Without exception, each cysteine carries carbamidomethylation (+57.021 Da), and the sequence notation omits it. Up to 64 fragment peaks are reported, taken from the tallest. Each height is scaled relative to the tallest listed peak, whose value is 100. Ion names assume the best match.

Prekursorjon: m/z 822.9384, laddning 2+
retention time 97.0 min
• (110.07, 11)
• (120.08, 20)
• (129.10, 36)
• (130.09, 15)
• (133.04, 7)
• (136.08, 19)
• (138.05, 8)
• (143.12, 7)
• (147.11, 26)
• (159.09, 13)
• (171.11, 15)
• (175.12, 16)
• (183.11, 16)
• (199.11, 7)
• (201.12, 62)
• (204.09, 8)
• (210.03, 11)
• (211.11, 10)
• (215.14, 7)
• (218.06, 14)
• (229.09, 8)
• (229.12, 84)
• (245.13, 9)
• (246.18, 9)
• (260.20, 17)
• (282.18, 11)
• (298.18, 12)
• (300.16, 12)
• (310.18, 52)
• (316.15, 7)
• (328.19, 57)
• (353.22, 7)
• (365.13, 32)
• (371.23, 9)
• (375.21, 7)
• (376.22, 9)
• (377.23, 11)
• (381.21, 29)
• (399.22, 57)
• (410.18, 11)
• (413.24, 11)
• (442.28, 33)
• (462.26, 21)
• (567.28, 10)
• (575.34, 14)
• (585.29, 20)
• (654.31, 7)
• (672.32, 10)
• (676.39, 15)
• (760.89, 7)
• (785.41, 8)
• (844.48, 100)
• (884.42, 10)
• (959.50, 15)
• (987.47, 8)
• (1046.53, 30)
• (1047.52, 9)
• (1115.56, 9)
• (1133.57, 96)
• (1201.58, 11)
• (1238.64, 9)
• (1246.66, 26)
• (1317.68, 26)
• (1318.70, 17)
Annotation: no assignments
Possible peptides: unknown
Measured neutral mass: 1643.862 Da

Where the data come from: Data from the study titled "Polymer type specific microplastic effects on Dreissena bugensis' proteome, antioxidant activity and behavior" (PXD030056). The origin of the sample is Dreissena rostriformis bugensis. The sample: material: digestive gland. Protein cleavage by trypsin. Measurements were performed with Q Exactive HF-X as the instrument.